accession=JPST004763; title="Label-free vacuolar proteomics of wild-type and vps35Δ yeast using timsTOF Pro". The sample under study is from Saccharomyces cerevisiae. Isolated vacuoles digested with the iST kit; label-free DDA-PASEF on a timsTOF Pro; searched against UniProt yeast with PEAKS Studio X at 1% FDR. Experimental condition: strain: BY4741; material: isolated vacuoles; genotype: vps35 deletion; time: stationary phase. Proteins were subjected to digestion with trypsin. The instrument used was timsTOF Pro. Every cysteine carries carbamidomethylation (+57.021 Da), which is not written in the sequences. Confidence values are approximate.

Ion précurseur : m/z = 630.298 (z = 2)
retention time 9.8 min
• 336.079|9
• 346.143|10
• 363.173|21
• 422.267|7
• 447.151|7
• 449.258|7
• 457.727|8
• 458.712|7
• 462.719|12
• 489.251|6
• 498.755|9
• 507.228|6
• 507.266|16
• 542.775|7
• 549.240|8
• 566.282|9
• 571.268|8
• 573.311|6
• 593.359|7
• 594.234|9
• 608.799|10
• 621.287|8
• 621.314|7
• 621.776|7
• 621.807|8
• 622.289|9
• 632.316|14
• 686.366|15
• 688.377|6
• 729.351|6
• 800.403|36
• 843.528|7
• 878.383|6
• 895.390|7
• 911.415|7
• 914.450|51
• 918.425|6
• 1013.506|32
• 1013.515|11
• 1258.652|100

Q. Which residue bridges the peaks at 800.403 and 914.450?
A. Delta = 114.047; match: asparagine (N) (residue mass 114.043).

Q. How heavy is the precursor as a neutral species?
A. 1258.581 Da, found by subtracting 1.00728 from the m/z and multiplying the difference by 2.

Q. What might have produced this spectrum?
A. DMVNNTHVAMK [confident]

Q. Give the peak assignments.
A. 346.143 b3 | 457.727 y8(2+) | 498.755 y9-NH3(2+) | 507.266 y9(2+) | 621.287 precursor-H2O(2+) | 621.776 precursor-NH3(2+) | 686.366 y6 | 800.403 y7 | 911.415 b8 | 914.450 y8 | 1013.515 y9